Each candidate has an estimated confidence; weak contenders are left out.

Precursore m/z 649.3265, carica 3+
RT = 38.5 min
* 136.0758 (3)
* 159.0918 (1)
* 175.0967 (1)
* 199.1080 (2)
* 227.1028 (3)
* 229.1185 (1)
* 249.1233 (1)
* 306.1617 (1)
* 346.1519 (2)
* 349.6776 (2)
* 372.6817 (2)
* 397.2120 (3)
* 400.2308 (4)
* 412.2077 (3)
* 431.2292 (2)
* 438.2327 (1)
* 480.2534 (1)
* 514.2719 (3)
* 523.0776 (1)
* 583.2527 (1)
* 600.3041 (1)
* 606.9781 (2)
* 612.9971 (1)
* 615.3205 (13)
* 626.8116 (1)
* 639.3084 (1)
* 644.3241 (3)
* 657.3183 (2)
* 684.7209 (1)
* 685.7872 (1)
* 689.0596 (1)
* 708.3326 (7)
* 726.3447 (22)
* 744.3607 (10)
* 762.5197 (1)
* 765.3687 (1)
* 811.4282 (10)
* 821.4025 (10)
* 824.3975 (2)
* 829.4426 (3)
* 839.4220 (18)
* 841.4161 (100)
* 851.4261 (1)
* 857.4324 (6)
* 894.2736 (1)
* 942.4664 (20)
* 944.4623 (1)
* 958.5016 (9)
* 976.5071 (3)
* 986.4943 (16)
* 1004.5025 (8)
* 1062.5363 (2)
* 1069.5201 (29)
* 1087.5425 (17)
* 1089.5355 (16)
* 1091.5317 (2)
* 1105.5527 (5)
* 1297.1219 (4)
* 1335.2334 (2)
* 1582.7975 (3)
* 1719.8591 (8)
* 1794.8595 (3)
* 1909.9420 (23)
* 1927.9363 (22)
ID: EPHRHSIFTPETNPRAG
Chance of being right: 99%
Lower-ranked matches: nothing close
Modifications: none; Molecular formula: C84H128N28O26; Monoisotopic mass: 1944.9555 Da; Share of listed intensity explained: 67%; Bonds covered: 10 of 16; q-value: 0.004; From protein: Plasminogen (PLG, P00747); Location: 509-525; Neutral mass: 1944.958 Da; Order not shown by the fragments: E1-P2, R4-H5, P10-E11, P14-G17
What each peak is:
400.2308  y4
514.2719  y5
615.3205  y6
841.4161  y8
942.4664  y9
1089.5355  y10
1582.7975  y14
1719.8591  y15
227.1028  b2
657.3183  b5
744.3607  b6
372.6817  b6^2+
857.4324  b7
1004.5025  b8
1105.5527  b9
249.1233  y5-NH3^2+
824.3975  y8-NH3
412.2077  y8-H2O^2+
851.4261  y15-H2O^2+
346.1519  b3-H2O
639.3084  b5-H2O
726.3447  b6-H2O
839.4220  b7-H2O
986.4943  b8-H2O
1087.5425  b9-H2O
708.3326  b12-NH3^2+
765.3687  b13-NH3^2+
199.1080  a2
829.4426  a7
976.5071  a8
431.2292  internal-HRH

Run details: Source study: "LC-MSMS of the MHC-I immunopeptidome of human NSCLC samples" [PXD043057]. Species sampled: Homo sapiens. Recorded for this sample: material: lung tumor tissue; clinical group: non-small cell lung carcinoma; extract: MHC class I immunoprecipitation (W6/32), eluted peptides. The samples were not digested with a protease. Acquired on orbitrap.